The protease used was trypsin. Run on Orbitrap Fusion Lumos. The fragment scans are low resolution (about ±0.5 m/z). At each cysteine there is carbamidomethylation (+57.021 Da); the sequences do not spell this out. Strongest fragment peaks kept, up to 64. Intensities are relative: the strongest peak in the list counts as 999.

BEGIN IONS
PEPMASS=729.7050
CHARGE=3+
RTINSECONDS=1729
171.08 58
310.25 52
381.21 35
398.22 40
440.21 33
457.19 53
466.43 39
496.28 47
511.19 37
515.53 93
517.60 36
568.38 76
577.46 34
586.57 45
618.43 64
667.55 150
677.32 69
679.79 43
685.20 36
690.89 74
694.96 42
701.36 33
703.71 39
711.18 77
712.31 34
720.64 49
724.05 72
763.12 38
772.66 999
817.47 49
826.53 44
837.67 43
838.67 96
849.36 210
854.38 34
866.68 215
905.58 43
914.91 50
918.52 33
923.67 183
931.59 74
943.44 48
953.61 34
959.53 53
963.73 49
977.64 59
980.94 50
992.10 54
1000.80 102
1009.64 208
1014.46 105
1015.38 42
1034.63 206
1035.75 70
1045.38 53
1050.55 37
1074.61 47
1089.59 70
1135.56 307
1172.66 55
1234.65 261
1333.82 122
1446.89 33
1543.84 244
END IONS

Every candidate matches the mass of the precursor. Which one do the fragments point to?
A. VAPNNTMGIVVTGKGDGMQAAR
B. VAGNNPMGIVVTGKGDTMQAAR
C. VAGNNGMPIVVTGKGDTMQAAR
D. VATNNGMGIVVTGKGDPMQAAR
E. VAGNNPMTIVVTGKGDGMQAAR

Which one? C, VAGNNGMPIVVTGKGDTMQAAR. b and y ion matches: 3 for A, 19 for B, 21 for C, 2 for D and 6 for E.

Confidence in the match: 99%
Assigned peaks: {"y6": 677.32, "y8": 849.36, "y9": 977.64, "y11": 1135.56, "y12": 1234.65, "y13": 1333.82, "y13(2+)": 667.55, "y14": 1446.89, "y15": 1543.84, "y15(2+)": 772.66, "y15(3+)": 515.53, "y17(2+)": 866.68, "y18(2+)": 923.67, "b2": 171.08, "b9": 854.38, "b10": 953.61, "b12(2+)": 577.46, "y9-18": 959.53, "b6-17": 496.28, "y10 or b11-18": 1034.63}